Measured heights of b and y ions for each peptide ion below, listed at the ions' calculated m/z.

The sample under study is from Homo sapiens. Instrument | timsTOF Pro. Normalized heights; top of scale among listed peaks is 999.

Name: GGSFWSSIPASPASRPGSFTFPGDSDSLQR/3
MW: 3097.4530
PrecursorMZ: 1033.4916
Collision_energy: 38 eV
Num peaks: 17
535.230 999 b5
622.262 261 b6
709.294 136 b7
822.378 424 b8
877.401 424 y8
974.454 261 y9
989.476 455 b20 2+
990.468 324 b10
1011.487 868 y19 2+
1055.003 429 y20 2+
1063.010 486 b21 2+
1077.500 167 b11
1139.048 434 y22 2+
1140.048 643 b23 2+
1195.590 194 y23 2+
1239.106 246 y24 2+
1282.622 309 y25 2+

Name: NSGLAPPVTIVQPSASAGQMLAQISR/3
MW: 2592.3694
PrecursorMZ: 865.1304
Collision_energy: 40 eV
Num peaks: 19
259.104 595 b3
372.188 645 b4
375.235 460 y3
443.225 446 b5
540.278 64 b6
574.331 411 y5
687.415 163 y6
708.867 723 y14 2+
736.399 475 b8
818.455 354 y7
837.446 142 b9
950.531 326 b10
1003.535 333 y9
1049.599 602 b11
1074.572 333 y10
1076.083 999 y21 2+
1177.658 453 b12
1196.655 475 y24 2+
1416.726 347 y14

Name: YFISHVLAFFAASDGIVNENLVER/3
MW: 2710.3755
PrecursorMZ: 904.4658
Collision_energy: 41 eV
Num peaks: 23
304.162 265 y2
403.230 433 y3
516.314 260 y4
571.812 683 y10 2+
630.357 331 y5
648.314 382 b5
648.842 999 b11 2+
684.361 423 b12 2+
708.360 219 y13 2+
747.382 469 b6
759.400 479 y6
813.901 459 b15 2+
817.413 597 y15 2+
860.466 622 b7
873.442 423 y7
931.504 504 b8
972.511 550 y8
1078.572 428 b9
1085.595 306 y9
1142.616 184 y10
1257.643 418 y11
1344.675 336 y12
1415.713 107 y13

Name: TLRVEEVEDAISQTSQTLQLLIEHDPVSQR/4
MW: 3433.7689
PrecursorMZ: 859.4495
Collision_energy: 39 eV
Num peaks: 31
364.701 924 b6 2+
484.233 500 y8 2+
536.269 999 b9 2+
540.775 708 y9 2+
571.788 559 b10 2+
586.331 693 y5
599.351 418 b5
628.330 447 b11 2+
653.859 604 y11 2+
671.846 679 b12 2+
701.358 649 y6
717.889 641 y12 2+
728.394 388 b6
774.431 149 y13 2+
786.399 440 b14 2+
824.954 716 y14 2+
827.462 276 b7
838.417 358 y7
888.984 619 y15 2+
932.500 820 y16 2+
956.505 522 b8
967.459 686 y8
983.024 701 y17 2+
1047.053 604 y18 2+
1071.532 239 b9
1080.543 701 y9
1090.569 559 y19 2+
1142.569 805 b10
1147.111 492 y20 2+
1193.627 581 y10
1255.653 358 b11